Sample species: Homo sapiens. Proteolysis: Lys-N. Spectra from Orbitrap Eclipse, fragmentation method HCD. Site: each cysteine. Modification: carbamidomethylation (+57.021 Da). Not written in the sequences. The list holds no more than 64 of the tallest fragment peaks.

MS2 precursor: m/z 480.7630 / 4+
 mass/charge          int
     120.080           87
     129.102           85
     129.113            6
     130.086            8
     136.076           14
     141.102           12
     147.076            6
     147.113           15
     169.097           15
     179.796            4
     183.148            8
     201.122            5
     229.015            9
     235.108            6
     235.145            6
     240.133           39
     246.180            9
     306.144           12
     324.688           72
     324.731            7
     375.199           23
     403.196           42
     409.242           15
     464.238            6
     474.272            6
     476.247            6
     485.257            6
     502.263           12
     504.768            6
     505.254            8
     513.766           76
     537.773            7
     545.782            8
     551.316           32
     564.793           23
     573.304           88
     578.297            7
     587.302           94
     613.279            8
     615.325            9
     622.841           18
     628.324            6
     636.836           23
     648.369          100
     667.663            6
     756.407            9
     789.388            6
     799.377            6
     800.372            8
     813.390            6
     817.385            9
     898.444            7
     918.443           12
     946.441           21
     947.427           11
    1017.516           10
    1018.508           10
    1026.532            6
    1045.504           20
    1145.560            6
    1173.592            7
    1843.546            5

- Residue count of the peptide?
  Number of residues: 17.

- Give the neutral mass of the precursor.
  Neutral mass: 1919.023 Da; formula: (m/z − 1.00728) × 4.

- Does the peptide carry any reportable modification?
  No, none.

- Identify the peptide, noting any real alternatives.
  KVEVNDRQGFVPAAYVK
Reliability: 99%
Other possibilities: none close

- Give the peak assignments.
  147.113 -> y1; 246.180 -> y2; 409.242 -> y3; 551.316 -> y5; 648.369 -> y6; 324.688 -> y6(2+); 485.257 -> b8(2+); 1026.532 -> b9; 513.766 -> b9(2+); 1173.592 -> b10; 587.302 -> b10(2+); 636.836 -> b11(2+); 129.102 -> y1-H2O; 130.086 -> y1-NH3; 476.247 -> b8-H2O(2+); 505.254 -> b9-NH3(2+); 578.297 -> b10-H2O(2+); 628.324 -> b11-NH3(2+); 141.102 -> internal-PA-CO; 169.097 -> internal-PA; 235.108 -> internal-AY; 240.133 -> internal-PAA; 306.144 -> internal-AAY; 403.196 -> internal-PAAY; 502.263 -> internal-PAAYV; 120.080 -> immonium F; 129.113 -> immonium R; 136.076 -> immonium Y